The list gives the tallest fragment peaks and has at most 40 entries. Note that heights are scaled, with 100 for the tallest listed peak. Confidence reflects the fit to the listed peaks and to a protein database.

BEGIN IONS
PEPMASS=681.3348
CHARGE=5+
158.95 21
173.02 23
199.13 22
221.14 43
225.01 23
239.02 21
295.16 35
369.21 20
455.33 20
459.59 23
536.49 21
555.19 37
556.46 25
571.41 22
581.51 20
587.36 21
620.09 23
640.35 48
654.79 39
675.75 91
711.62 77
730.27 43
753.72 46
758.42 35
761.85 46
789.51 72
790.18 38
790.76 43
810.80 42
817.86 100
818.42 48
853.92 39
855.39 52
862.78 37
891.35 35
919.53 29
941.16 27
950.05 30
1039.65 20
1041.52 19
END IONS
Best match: DPNEKRDH(+57.02)MVLLEFVTAAGITHGM(+15.99)DELYK
Estimated probability: 15%
Could also be: DPNEKRDHM(+57.02)VLLEFVTAAGITHGM(+15.99)DELYK (prob. 5%); DPNEK(+57.02)RDHMVLLEFVTAAGITHGM(+15.99)DELYK (prob. 5%)
Assigned peaks, taking the likeliest candidate: 817.86 [b13^2] | 711.62 [y13^2] | 855.39 [b7] | 640.35 [b10^2 or y11^2] | 753.72 [b12^2] | 761.85 [y14^2] | 891.35 [b14^2] | 941.16 [b15^2]

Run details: Species: Arabidopsis thaliana. Recorded for this sample: material: seedlings (2-week-old); extract: anti-GFP immunoprecipitate. For digestion, trypsin was used. Mass spectrometer: Orbitrap Fusion. Fragments were measured at unit resolution, so match them within 0.5 m/z.